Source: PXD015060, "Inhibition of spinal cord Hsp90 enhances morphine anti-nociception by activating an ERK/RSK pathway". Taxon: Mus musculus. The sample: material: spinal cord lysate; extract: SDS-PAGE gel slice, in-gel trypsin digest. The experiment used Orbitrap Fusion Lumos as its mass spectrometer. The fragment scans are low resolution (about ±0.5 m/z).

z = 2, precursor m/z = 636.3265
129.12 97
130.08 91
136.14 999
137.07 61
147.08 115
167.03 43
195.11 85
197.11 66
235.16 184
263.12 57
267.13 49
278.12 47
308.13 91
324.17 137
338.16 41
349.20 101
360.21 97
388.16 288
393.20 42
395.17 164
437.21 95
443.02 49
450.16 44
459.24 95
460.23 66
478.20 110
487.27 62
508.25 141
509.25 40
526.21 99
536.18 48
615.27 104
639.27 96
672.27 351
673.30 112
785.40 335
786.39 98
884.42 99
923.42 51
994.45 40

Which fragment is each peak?
147.08 y1, 278.12 y2, 349.20 y3, 478.20 y4, 615.27 y5, 308.13 y5^2, 672.27 y6, 785.40 y7, 393.20 y7^2, 884.42 y8, 388.16 b3, 487.27 b4, 923.42 b8, 994.45 b9, 129.12 y1-18, 639.27 b6-18, 197.11 a2, 360.21 a3, 459.24 a4, 136.14 imm Y, 673.30 y6 M+1, 786.39 y7 M+1

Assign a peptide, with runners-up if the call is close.
1. (-17.03)-QLYVLGHEAMK (confidence 0.99)

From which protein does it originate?
Ubiquitin-like modifier-activating enzyme 1 Y (Uba1y, P31254), residues 57 to 67 (not unique: other genes encoding it, 1).

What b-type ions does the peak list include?
b3, b4, b8 and b9.

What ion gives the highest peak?
The peak at m/z 136.14 is imm Y: the immonium ion of tyrosine.

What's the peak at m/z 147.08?
The ion observed at m/z 147.08 is y1. It represents the last residue (K), charge 1+.